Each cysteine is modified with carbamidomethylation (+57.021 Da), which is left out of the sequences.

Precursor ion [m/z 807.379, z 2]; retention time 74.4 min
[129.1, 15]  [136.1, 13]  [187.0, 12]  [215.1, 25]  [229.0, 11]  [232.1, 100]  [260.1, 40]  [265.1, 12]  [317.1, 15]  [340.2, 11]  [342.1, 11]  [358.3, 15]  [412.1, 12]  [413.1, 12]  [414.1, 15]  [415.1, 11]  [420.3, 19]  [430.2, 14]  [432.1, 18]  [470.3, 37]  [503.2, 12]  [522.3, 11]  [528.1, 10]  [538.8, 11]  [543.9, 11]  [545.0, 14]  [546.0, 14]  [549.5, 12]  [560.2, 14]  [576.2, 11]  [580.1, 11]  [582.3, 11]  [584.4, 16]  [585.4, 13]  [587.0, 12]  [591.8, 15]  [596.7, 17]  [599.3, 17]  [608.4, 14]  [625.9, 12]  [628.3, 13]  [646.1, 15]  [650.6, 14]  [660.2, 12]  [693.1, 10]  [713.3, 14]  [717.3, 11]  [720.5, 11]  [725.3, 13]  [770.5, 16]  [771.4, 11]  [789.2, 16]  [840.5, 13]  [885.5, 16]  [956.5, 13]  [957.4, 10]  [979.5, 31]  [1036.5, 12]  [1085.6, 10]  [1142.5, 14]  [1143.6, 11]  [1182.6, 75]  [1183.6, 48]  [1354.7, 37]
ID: CVGDPEADADNPILK (very strong, 99%)
Calculated monoisotopic mass: 1612.7403 Da | Share of listed intensity explained: 43% | Bond coverage: 9 of 14 | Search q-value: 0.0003 | Protein: EGF-like calcium-binding domain-containing protein (LOC101261176, A0A3Q7IJ81) | Location: 339-353 | Residues the ladder does not order: C1-V2, A9-D10, P12-K15
Annotated peaks:
- 470.3: y4
- 584.4: y5
- 770.5: y7
- 885.5: y8
- 956.5: y9
- 1085.6: y10
- 1182.6: y11
- 591.8: y11^2+
- 1354.7: y13
- 317.1: b3
- 432.1: b4
- 129.1: y1-H2O
- 414.1: b4-H2O
- 232.1: a2
- 260.1: b2 or y2
- 1183.6: y11 isotope

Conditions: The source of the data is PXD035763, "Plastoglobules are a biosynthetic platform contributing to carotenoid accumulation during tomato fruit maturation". Taxon: Solanum lycopersicum. The sample: strain: Micro-Tom; material: fruit plastoglobules. Protease: trypsin. Note that the instrument was Orbitrap Exploris 480. Fragment tolerance: 0.5 m/z.